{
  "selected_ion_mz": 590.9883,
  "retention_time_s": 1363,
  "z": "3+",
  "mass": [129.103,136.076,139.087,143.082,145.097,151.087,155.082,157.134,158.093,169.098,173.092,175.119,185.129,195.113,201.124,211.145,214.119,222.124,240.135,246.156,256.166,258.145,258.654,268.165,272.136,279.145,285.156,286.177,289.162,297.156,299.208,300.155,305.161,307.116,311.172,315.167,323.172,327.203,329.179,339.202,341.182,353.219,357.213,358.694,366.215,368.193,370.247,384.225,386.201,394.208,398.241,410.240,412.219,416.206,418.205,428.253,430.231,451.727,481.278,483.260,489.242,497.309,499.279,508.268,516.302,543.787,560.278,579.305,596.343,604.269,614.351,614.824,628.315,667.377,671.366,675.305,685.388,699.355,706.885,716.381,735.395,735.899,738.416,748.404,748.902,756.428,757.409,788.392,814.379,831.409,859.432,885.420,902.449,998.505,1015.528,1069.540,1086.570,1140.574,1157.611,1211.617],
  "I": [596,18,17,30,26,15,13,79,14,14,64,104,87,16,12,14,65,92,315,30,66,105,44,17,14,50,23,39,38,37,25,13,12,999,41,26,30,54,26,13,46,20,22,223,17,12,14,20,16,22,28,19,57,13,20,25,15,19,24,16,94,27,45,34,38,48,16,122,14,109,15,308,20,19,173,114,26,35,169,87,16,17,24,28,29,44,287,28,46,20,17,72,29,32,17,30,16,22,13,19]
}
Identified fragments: int. AA 143.082; int. TA-CO 145.097; int. TA-H2O 155.082; int. AI-CO 157.134; y1-NH3 158.093; int. TA 173.092; y1 175.119; int. AI 185.129; int. AAA 214.119; b2-H2O 240.135; y2 246.156; int. AIA 256.166; b2 258.145; y4^2 258.654; int. TAI-H2O 268.165; int. TAI 286.177; int. LAD 300.155; y5^2 323.172; int. AIAA 327.203; b3-H2O 341.182; int. TAIA 357.213; y6^2 358.694; b4-H2O 412.219; y7^2 416.206; b4 430.231; y8^2 451.727; y4-NH3 499.279; y9^2 508.268; y4 516.302; y10^2 543.787; y11^2 579.305; b6-H2O 596.343; b6 614.351; y12^2 614.824; y5-NH3 628.315; b7-H2O 667.377; y13^2 671.366; b7 685.388; y6-NH3 699.355; y14^2 706.885; y6 716.381; b8-H2O 738.416; y15-H2O^2 748.404; y15-NH3^2 748.902; b8 756.428; y15^2 757.409; y7-NH3 814.379; y7 831.409; y8-NH3 885.420; y8 902.449; y9-NH3 998.505; y9 1015.528; y10-NH3 1069.540; y10 1086.570; y11-NH3 1140.574; y11 1157.611; y12-NH3 1211.617
Possible sequences:
* EKTAIAAALADAENRAR (confident, 99%)
Modified residues: none | Molecular formula: C73H127N25O26 | Share of listed intensity explained: 55% | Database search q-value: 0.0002 | Protein: OmpA-like domain-containing protein (NITMOv2_2507, A0A0K2GD97) | Protein's organism: Nitrospira moscoviensis

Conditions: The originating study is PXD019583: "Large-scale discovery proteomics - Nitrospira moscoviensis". Taxonomy: Nitrospira moscoviensis. Sample details: strain: M-1; genome: NZ_CP011801.1; material: cells; medium: NOB mineral salts medium with nitrite; setting: membrane bioreactor, steady state; extract: membrane protein fraction (DDM solubilised). Cleaved with trypsin. The instrument in this experiment was Q Exactive.